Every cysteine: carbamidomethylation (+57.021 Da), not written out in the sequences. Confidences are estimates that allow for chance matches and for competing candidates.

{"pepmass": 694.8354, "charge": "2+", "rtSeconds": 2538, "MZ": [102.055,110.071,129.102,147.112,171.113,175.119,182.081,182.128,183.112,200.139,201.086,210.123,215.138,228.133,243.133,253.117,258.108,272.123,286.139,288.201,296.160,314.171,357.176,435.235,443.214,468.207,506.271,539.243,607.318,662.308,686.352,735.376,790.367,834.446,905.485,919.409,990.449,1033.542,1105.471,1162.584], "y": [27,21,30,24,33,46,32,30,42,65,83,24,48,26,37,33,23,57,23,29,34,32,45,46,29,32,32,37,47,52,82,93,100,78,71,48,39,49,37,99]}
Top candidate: IGLDAEGAGSGNAEK (prob. 99%)
Elemental formula: C56H93N17O24 | Monoisotopic mass: 1387.6579 Da | Error: -1.2 ppm | Share of listed intensity explained: 21% | Protein match: Uroporphyrinogen-III synthase (Uros, P51163) | Species: Mus musculus | Order taken from the database: I1-G2, G7-A8, G9-E14
Marked peaks: 102.055 is Imm-E, 129.102 is y1-H2O, 147.112 is y1, 171.113 is b2, 662.308 is y7, 790.367 is y9, 919.409 is y10, 990.449 is y11, 1105.471 is y12
Looks chimeric with: QVEQAVQTAPYR, charge 2, m/z 695.36; its peaks: 175.119 is y1, 228.133 is b2, 357.176 is b3, 435.235 is y3, 506.271 is y4, 607.318 is y5, 735.376 is y6, 834.446 is y7, 905.485 is y8, 1033.542 is y9, 1162.584 is y10

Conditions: Material from Mus musculus was analysed. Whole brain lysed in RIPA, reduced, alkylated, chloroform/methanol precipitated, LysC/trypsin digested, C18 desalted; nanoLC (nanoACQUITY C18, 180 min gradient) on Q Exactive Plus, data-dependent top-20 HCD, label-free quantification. The enzyme used for digestion was trypsin. Run on Q Exactive Plus, fragmented with HCD.